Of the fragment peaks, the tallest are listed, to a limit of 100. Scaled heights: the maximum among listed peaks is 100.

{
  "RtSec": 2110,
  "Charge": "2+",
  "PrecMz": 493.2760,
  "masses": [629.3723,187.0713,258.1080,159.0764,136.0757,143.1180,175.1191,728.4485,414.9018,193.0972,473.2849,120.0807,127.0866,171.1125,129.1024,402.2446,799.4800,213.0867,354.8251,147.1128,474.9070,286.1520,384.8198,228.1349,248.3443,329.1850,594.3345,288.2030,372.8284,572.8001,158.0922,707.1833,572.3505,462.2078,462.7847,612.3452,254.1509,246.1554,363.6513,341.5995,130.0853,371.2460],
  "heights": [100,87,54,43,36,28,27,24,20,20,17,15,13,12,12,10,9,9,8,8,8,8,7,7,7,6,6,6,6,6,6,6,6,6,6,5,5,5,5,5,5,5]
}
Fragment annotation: {"y_1": 175.12, "y_3": 402.24, "y_4": 473.28, "y_5": 572.35, "y_6": 629.37, "y_7": 728.45, "y_8": 799.48, "b_2": 187.07, "b_3": 258.11, "y_1-NH3": 158.09, "y_2-NH3": 286.15, "y_6-NH3": 612.35, "a_2": 159.08, "int AV-CO": 143.12, "int AV": 171.11, "int VQ": 228.13}
Candidate: DAAVGVAVQR
Probability: 0.99
Alternatives: none in contention
PTMs: none | Calculated monoisotopic mass: 984.5352 Da | Precursor error: +2.2 ppm | Bond coverage: 7 of 9 | From protein: Uncharacterized protein (PTSG_08406, F2UJL2) | Residues: 4125-4134 | Organism: Salpingoeca rosetta | Observed mass: 984.537 Da | Residues the ladder does not order: D1-A2, V8-Q9

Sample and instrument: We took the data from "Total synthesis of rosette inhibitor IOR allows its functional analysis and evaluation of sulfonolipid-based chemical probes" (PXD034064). Photoaffinity probe (7.5 µM) labelling with UV crosslinking, then click chemistry to biotin-TAMRA. Streptavidin enrichment with on-bead trypsin/Lys-C digestion, or in-gel digestion. Nano-LC on a 50 cm C18 column, DDA on Q Exactive Plus/HF. The digest was prepared with trypsin.